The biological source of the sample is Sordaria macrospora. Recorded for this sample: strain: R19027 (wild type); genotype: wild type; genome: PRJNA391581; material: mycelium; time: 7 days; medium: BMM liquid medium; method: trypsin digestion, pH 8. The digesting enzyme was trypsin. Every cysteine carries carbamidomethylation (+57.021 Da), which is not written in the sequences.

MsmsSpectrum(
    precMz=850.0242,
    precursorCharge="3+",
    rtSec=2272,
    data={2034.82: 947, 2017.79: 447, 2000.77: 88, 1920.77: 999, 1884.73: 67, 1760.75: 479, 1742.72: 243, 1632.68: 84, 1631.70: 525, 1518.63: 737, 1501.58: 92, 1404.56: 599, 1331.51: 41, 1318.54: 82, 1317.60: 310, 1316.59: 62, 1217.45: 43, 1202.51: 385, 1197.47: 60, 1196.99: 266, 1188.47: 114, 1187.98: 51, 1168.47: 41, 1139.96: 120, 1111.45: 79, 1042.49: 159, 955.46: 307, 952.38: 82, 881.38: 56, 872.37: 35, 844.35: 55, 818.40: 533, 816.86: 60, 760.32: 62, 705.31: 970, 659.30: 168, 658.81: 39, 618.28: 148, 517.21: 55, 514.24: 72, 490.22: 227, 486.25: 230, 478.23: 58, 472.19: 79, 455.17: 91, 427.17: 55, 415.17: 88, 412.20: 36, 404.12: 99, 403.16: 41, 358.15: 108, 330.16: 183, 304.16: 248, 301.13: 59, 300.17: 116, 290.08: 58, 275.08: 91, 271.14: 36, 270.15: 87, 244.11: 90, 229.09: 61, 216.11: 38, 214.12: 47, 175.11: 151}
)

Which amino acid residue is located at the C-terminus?
Residue: arginine (R).

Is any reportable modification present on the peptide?
No modifications to list.

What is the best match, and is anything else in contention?
* GVGGGWNCELNSDCSHLSQGEER | 0.99

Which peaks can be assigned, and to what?
214.12 b3
216.11 int GW-CO
244.11 int GW
271.14 b4
275.08 int NC
290.08 int CE
301.13 y5-NH3²⁺
304.16 y2
358.15 int GWN
404.12 int NCE
415.17 int GGWN
478.23 y8²⁺
486.25 a6
490.22 y4
514.24 b6
517.21 int NCEL
618.28 y5
705.31 y6
818.40 y7
844.35 p-NH3³⁺
872.37 y15-NH3²⁺
952.38 y16-NH3²⁺
955.46 y8
1042.49 y9
1187.98 y21-NH3²⁺
1202.51 y10
1404.56 y12
1501.58 y13-NH3
1518.63 y13
1631.70 y14
1742.72 y15-H2O
1760.75 y15
1920.77 y16
2017.79 y17-NH3
2034.82 y17

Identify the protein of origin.
Uncharacterized protein (SMACR_00073, A0A8S8ZF66), residues 315 to 337.

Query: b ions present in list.
b3, b4 and b6.

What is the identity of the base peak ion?
What appears at m/z 1920.77 is y16, namely the last 16 residues (CELNSDCSHLSQGEER), charge 1+.